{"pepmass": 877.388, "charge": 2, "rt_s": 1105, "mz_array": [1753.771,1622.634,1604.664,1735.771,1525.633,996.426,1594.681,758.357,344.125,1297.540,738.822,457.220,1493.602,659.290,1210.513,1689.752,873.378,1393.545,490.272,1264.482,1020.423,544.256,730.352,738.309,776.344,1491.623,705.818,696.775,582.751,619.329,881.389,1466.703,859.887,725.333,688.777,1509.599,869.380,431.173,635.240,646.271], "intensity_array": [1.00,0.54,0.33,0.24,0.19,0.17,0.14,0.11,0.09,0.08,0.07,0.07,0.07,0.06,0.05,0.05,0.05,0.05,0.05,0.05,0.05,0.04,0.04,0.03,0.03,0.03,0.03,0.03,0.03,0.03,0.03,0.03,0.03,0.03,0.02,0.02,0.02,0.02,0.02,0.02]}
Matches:
1. DIDLSDVDM[Oxidation]DEKTEL (0.99)
PTMs: oxidation on M9; Chemical formula: C71H116N16O33S; Intensity explained: 59%; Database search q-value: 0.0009; Taxon: Caenorhabditis elegans
Ions assigned:
1753.771 → p
1604.664 → b14-H2O
1525.633 → y13
996.426 → y8
758.357 → b7
1297.540 → y11
1493.602 → b13
659.290 → b6
1210.513 → y10
873.378 → b8
1264.482 → b11
1020.423 → b9
544.256 → b5
738.309 → b13-H2O^2
705.818 → y12^2
619.329 → y5
881.389 → y7
431.173 → DLSD internal

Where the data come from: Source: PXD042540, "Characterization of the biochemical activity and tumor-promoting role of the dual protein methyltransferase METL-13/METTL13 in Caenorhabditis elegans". The specimen is from Caenorhabditis elegans. The peptides come from proteins digested with Glu-C.